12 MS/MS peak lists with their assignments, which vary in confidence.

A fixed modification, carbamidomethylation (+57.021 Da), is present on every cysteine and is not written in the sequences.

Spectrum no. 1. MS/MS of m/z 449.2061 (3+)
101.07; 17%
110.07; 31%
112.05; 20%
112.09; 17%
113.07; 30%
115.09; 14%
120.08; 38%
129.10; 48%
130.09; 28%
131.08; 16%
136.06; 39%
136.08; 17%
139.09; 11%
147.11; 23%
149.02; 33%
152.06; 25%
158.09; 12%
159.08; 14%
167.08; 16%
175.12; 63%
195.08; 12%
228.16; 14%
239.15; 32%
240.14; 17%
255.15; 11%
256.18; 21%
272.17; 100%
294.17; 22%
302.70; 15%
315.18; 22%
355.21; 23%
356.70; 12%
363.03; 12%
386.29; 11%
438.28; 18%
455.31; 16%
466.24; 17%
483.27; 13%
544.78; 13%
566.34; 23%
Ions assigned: Imm-Q at 101.07 | Imm-R-NH3 at 112.09 | b(2)-NH3++ at 120.08 | y(1)-NH3 at 158.09 | y(1) at 175.12 | b(2)-NH3 at 239.15 | y(2)-NH3 at 255.15 | b(2) at 256.18 | y(2) at 272.17 | y(3)-H3PO4 at 355.21 | y(6)-H3PO4++ at 356.70 | b(4)-H3PO4 at 438.28 | y(4)-H3PO4 at 483.27 | b(5)-H3PO4 at 566.34
Assignment: VRLS(ph)QTQT(ph)PR, 90%; or VRLSQT(ph)QT(ph)PR, 10%
Modifications: phosphorylation on S4 and phosphorylation on T8
Theoretical neutral mass: 1344.5952 Da

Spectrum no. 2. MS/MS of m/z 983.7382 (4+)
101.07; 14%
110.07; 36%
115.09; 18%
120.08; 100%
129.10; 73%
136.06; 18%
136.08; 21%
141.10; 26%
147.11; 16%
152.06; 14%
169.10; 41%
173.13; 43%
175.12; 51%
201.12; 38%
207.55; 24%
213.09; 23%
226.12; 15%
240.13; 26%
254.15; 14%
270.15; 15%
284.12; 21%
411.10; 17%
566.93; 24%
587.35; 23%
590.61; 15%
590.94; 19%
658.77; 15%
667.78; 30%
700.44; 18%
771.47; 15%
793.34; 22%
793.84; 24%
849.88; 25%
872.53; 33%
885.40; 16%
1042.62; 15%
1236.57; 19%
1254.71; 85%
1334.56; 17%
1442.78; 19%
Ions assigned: nothing assigned
Assignment: not identified

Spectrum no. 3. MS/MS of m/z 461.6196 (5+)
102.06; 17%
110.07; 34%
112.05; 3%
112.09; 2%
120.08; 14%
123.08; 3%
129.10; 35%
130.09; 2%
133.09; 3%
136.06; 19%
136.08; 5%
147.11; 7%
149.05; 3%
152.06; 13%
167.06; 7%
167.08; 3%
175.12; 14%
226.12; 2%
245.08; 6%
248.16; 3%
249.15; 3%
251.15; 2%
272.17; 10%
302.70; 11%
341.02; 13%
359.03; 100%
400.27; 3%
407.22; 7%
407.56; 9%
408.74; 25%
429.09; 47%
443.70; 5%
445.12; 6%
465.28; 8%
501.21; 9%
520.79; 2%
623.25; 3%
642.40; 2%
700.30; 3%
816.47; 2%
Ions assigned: nothing assigned
Assignment: not identified

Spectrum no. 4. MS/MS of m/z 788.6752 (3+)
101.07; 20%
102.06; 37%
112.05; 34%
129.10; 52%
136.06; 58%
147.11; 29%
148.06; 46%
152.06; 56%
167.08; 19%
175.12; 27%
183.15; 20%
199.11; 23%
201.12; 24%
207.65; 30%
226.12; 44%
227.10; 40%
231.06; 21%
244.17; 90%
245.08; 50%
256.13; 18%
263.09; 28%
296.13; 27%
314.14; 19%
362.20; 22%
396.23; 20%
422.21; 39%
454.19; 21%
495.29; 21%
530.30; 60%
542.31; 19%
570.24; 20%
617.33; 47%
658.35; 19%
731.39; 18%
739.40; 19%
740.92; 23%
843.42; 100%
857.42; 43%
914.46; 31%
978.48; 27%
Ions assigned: nothing assigned
Assignment: unassigned

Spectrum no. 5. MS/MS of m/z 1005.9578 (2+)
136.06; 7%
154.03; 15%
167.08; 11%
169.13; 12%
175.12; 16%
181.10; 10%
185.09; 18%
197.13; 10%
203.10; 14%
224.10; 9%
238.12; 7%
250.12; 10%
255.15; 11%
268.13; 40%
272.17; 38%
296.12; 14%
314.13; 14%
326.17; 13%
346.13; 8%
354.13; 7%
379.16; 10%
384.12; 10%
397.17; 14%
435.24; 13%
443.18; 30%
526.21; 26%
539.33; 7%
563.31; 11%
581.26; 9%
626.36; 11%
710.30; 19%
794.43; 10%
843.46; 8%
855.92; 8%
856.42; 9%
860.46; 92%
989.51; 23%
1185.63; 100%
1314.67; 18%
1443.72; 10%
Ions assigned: internal PV-CO at 169.13 | y(1) at 175.12 | b(2)-H2O at 185.09 | internal PV at 197.13 | b(2) at 203.10 | y(2)-NH3 at 255.15 | y(2) at 272.17 | internal PSE-H2O at 296.12 | internal PSE at 314.13 | internal EPV at 326.17 | internal SEE at 346.13 | b(3) at 384.12 | y(3) at 435.24 | internal PSEE at 443.18 | y(15)-H3PO4++ at 855.92 | y(15)-H3PO4++ isotope at 856.42 | y(7) at 860.46 | y(8) at 989.51 | y(10) at 1185.63 | y(11) at 1314.67 | y(12) at 1443.72
Assignment: TTT(ph)PSEEPVEPTVQYPR, 95%
Modifications: phosphorylation on T3
Theoretical neutral mass: 2009.8983 Da

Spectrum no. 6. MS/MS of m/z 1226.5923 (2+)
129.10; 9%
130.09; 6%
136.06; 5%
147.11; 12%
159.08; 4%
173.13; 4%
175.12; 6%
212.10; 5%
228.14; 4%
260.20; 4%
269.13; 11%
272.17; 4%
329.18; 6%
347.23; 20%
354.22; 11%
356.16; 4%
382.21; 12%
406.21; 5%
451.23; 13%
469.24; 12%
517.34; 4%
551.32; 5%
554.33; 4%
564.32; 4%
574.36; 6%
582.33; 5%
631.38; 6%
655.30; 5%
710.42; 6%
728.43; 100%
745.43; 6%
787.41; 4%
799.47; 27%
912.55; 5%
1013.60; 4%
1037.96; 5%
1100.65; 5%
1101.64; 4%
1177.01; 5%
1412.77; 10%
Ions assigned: nothing assigned
Assignment: no confident match

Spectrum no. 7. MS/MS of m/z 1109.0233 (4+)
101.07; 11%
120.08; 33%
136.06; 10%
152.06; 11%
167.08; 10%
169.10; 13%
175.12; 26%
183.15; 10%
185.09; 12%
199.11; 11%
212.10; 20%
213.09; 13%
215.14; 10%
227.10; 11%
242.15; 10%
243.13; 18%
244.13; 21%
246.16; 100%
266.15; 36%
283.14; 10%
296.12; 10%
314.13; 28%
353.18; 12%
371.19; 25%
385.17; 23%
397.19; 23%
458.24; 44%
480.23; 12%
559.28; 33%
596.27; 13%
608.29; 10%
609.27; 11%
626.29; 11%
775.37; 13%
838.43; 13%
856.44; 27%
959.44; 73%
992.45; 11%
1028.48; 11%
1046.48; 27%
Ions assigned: nothing assigned
Assignment: no reliable match

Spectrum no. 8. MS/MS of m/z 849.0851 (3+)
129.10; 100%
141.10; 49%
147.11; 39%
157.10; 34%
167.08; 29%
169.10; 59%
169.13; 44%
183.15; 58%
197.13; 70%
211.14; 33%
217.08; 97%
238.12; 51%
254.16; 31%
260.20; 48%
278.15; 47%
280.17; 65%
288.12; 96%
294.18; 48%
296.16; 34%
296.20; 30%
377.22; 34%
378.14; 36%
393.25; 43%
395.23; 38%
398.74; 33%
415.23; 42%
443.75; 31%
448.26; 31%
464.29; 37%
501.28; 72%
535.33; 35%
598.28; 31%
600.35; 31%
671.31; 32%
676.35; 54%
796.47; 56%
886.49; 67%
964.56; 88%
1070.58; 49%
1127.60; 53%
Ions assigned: nothing assigned
Assignment: not identified

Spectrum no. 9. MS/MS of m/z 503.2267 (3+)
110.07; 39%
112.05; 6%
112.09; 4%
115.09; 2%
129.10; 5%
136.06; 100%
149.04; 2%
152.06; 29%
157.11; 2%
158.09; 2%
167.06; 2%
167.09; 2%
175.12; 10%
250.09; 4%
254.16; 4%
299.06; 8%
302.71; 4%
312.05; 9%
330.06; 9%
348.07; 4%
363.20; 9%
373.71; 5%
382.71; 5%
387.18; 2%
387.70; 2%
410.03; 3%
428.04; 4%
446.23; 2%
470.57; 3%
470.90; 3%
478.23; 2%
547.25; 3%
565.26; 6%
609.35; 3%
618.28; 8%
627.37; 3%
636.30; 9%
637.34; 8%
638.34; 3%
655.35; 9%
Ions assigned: Imm-H at 110.07 | Imm-R-NH3 at 112.09 | y(1)-H2O at 157.11 | y(1)-NH3 at 158.09 | y(1) at 175.12 | b(2) at 254.16 | y(3) at 363.20 | y(7)++ at 387.18 | b(8)-H3PO4++ at 387.70 | precursor-H3PO4+++ at 470.57 | precursor-H3PO4+++ isotope at 470.90 | y(4) at 478.23 | y(5)-H2O at 547.25 | y(5) at 565.26 | y(6)-H2O at 618.28 | y(6) at 636.30 | b(7)-H3PO4 at 637.34 | b(7)-H3PO4 isotope at 638.34
Assignment: RPGSLS(ph)GHASDTSR, 60%; or RPGS(ph)LSGHASDTSR, 35%

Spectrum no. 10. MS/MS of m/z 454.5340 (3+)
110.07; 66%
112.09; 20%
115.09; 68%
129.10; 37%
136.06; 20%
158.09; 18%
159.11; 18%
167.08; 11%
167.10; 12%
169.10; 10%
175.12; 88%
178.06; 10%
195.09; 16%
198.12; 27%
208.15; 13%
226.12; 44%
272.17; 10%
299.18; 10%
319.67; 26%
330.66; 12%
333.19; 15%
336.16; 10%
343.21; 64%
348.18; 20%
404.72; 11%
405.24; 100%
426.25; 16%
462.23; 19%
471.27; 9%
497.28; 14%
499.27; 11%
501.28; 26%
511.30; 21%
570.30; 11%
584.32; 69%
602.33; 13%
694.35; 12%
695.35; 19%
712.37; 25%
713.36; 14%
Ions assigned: nothing assigned
Assignment: none found

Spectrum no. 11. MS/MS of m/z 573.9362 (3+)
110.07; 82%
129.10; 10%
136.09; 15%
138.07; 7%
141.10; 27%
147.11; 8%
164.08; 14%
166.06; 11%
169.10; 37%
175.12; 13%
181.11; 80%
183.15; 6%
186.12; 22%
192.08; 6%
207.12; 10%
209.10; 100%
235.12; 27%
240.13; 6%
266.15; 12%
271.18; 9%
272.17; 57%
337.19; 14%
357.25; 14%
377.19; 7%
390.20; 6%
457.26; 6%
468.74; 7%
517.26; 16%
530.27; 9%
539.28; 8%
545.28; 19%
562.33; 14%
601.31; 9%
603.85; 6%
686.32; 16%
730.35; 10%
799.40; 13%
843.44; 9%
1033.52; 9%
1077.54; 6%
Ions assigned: nothing assigned
Assignment: no reliable match

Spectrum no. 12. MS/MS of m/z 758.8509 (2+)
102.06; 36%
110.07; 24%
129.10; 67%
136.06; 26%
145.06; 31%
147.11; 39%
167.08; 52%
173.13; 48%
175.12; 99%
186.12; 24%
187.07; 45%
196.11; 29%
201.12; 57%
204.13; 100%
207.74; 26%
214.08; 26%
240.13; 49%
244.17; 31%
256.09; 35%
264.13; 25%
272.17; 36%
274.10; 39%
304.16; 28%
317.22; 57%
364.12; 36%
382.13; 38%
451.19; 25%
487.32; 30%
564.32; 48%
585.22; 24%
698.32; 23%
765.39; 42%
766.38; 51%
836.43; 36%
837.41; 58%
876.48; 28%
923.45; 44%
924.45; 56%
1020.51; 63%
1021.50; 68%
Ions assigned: nothing assigned
Assignment: no peptide assigned

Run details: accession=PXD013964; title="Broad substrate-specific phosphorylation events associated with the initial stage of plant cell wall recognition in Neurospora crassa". The origin of the sample is Neurospora crassa. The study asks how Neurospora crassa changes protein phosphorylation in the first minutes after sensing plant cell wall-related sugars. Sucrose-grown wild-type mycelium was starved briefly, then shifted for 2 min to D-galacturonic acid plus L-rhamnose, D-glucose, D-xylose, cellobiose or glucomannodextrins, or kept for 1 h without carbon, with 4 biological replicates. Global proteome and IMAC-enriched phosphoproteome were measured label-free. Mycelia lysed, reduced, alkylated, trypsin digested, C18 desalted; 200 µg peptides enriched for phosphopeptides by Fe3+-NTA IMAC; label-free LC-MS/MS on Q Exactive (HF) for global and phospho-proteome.